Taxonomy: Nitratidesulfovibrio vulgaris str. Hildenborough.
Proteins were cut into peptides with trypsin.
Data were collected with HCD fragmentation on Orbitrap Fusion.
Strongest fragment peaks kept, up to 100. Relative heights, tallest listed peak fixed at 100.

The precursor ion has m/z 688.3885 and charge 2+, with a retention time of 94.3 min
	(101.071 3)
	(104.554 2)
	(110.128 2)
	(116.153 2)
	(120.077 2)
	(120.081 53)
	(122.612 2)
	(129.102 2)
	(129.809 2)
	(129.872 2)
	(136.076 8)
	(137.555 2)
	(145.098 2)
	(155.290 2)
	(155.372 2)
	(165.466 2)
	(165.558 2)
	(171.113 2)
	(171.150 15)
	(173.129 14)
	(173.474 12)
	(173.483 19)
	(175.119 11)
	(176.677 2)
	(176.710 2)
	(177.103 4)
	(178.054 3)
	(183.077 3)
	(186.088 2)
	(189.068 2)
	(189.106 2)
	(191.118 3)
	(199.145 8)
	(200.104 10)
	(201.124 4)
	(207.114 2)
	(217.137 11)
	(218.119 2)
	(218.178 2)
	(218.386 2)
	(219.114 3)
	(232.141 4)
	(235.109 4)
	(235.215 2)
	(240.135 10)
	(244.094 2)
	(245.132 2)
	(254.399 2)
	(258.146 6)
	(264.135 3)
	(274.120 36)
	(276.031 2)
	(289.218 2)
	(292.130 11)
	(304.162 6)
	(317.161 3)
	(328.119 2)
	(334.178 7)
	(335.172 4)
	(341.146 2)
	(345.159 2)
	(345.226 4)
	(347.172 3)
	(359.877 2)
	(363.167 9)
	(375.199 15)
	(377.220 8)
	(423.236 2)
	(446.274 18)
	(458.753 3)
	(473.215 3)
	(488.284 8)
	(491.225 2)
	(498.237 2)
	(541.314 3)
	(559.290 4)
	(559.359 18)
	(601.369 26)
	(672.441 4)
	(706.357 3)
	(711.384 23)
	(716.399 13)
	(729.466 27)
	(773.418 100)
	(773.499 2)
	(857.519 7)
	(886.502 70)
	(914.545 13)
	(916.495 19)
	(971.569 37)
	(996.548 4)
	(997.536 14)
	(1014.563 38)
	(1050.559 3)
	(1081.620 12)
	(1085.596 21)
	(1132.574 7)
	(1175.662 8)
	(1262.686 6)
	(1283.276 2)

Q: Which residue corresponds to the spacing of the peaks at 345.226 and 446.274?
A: With a residue mass of 101.048, threonine (T) matches the gap of 101.048.

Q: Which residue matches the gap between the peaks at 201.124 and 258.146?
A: The spacing of 57.022 matches glycine (G), whose residue mass is 57.021.

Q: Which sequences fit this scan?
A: LSGFGGQGLITLGR - 0.99

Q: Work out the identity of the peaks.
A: 101.071 = imm. Q | 120.081 = imm. F | 173.129 = a2 | 175.119 = y1 | 201.124 = b2 | 232.141 = y2 | 240.135 = b3-H2O | 258.146 = b3 | 345.226 = y3 | 446.274 = y4 | 559.359 = y5 | 672.441 = y6 | 729.466 = y7 | 857.519 = y8 | 914.545 = y9 | 971.569 = y10 | 1175.662 = y12 | 1262.686 = y13
Another precursor seems to contribute: GSFAQLGDLLAER, charge 2, m/z 688.86; its peaks: 292.130 = b3 | 304.162 = y2 | 363.167 = b4 | 375.199 = y3 | 488.284 = y4 | 491.225 = b5 | 601.369 = y5 | 716.399 = y6 | 773.418 = y7 | 886.502 = y8 | 1014.563 = y9 | 1085.596 = y10